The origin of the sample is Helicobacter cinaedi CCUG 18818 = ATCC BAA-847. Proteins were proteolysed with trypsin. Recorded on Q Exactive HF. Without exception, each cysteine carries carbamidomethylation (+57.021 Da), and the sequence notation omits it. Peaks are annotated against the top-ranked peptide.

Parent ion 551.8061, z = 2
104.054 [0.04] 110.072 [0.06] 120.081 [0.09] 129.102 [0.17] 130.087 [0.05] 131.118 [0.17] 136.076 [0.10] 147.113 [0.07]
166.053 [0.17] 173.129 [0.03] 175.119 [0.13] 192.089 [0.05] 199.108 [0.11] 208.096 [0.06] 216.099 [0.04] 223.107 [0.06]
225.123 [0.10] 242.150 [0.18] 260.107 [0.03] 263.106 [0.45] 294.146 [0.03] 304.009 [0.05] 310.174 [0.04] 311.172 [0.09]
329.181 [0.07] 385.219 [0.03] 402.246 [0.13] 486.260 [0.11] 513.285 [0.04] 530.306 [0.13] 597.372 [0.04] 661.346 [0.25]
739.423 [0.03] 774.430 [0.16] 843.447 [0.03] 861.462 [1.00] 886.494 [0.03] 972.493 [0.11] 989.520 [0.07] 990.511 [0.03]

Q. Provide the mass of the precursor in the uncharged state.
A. Evaluating 2 × (m/z − 1.00728) gives 1101.598 Da.

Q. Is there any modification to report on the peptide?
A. The answer is no.

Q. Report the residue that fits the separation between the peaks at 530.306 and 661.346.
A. The gap equals 131.040 and corresponds to methionine (M), which has a residue mass of 131.040.

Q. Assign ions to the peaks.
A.
| m/z | ion |
|---|---|
| 104.054 | imm M |
| 175.119 | y1 |
| 216.099 | internal-QS |
| 225.123 | b2-NH3 |
| 242.150 | b2 |
| 260.107 | internal-MQ |
| 311.172 | b3-H2O |
| 329.181 | b3 |
| 385.219 | y4-NH3 |
| 402.246 | y4 |
| 486.260 | y9-H2O++ |
| 530.306 | y5 |
| 661.346 | y6 |
| 774.430 | y7 |
| 843.447 | y8-H2O |
| 861.462 | y8 |
| 972.493 | y9-NH3 |
| 989.520 | y9 |

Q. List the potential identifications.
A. IQSLMQGAVR
P(correct): 0.99
Runners-up: none in contention

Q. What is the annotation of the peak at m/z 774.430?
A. Assignment for m/z 774.430: y7, i.e. the last 7 residues (LMQGAVR), charge 1+.

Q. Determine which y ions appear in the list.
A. y1, y4, y5, y6, y7, y8 and y9.